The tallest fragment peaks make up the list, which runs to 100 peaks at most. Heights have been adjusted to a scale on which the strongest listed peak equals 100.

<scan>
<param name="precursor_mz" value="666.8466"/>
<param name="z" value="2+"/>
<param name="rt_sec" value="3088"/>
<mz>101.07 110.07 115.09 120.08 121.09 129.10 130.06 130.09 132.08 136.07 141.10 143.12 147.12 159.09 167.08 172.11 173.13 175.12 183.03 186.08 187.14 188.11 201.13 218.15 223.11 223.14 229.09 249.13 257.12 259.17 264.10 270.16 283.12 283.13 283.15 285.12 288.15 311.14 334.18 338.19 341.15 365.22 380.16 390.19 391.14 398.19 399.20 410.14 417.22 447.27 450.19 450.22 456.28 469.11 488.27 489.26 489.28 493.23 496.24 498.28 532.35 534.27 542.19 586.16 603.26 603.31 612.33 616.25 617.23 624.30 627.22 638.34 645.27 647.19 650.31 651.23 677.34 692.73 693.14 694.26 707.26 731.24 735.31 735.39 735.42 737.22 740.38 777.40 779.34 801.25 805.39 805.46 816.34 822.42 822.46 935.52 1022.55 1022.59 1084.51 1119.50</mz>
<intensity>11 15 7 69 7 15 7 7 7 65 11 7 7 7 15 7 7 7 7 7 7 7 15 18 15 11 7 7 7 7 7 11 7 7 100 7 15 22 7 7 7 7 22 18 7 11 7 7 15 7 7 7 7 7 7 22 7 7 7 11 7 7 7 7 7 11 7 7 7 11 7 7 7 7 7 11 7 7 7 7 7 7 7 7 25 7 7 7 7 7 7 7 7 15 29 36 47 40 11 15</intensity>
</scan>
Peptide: FYSLSFVVGDAK
Confidence: 99%
Also possible: n/a
Chemical formula: C64H93N13O18
Intensity explained: 39%
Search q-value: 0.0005
Residues the ladder does not order: F1-Y2, F6-V7, G9-D10
Annotation:
y1: 147.12
y2: 218.15
y4: 390.19
y5: 489.26
y7: 735.39
y8: 822.42
y9: 935.52
y10: 1022.55
b2: 311.14
y1-H2O: 129.10
y1-NH3: 130.09
b3-H2O: 380.16
a2: 283.15
internal SLS: 288.15
imm F: 120.08
imm Y: 136.07

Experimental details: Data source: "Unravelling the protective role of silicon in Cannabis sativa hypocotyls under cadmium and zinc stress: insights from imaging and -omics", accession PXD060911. The specimen is from Cannabis sativa. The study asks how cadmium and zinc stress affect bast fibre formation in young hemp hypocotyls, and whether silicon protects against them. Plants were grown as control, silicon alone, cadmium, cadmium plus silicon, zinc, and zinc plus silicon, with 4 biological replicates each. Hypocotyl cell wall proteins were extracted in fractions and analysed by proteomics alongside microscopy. About 50 mg hypocotyl lysed (PreOmics iST), homogenized, sequentially extracted into 3 cell wall protein fractions, Bradford quantified, 50 µg digested (iST); nanoLC (Eksigent NanoLC-425) coupled to TripleTOF 6600+. Sample details: material: hypocotyl; treatment: cadmium + silicon. The protease used was trypsin. The instrument was TripleTOF 6600, and the fragmentation method was CID.